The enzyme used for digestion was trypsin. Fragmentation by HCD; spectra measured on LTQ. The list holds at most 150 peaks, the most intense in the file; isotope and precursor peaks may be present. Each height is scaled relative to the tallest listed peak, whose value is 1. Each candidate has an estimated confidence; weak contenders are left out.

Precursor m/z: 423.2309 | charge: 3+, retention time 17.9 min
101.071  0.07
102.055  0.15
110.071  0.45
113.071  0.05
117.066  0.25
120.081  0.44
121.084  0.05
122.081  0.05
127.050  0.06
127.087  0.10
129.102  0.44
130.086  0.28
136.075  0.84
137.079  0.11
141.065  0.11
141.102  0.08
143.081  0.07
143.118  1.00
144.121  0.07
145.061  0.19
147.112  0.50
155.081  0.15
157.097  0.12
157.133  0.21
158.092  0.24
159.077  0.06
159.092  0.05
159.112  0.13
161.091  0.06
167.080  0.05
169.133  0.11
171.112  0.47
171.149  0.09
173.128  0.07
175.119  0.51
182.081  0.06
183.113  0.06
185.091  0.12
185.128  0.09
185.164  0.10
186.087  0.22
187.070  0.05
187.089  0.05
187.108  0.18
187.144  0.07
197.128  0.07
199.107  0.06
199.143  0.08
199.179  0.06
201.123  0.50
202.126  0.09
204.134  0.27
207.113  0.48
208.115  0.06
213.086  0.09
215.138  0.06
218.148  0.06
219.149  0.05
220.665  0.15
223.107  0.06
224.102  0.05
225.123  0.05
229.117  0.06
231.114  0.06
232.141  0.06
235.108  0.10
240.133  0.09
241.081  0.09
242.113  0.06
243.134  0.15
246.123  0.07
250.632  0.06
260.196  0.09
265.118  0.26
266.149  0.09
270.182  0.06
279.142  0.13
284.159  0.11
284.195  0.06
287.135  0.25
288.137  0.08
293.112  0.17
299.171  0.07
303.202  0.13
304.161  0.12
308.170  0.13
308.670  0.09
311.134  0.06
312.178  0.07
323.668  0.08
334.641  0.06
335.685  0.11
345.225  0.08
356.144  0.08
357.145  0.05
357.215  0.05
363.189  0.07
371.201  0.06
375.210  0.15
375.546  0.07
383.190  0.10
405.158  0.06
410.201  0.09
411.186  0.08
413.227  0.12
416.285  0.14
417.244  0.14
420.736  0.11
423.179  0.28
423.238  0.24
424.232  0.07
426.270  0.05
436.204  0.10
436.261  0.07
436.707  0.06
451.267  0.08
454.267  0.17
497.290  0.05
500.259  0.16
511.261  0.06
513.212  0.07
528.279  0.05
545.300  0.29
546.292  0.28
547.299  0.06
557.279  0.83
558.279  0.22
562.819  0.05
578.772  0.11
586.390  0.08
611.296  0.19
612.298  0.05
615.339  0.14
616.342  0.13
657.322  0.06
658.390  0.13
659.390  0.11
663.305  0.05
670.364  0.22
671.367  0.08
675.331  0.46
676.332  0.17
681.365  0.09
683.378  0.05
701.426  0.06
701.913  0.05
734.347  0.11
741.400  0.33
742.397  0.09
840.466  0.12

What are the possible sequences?
SGPSVVALGSTHR
Estimated confidence: high
Other contenders: -

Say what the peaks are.
y5 at 557.279, y1 at 175.119, y3^2 at 207.113, imm. H at 110.071, y7 at 741.400, a2 at 117.066, y1-NH3 at 158.092, y6 at 670.364, y5 M+1 at 558.279, b2 at 145.061, int(PSVVA) at 454.267, y4 at 500.259, y11^3 at 375.210, y5^2 at 279.142, y3 at 413.227, y8 at 840.466, y8^2 at 420.736, y6^2 at 335.685, int(PSV) at 284.159, b5-H2O at 410.201, int(PSV-H2O) at 266.149, y7 M+1 at 742.397, y6 M+1 at 671.367, y11^3 M+1 at 375.546, y2 at 312.178, y4^2 at 250.632, y7^2 at 371.201, b4-H2O at 311.134, int(VVA) at 270.182, b2-H2O at 127.050, b3 at 242.113, int(VAL) at 284.195, b3-H2O at 224.102, int(SVVA) at 357.215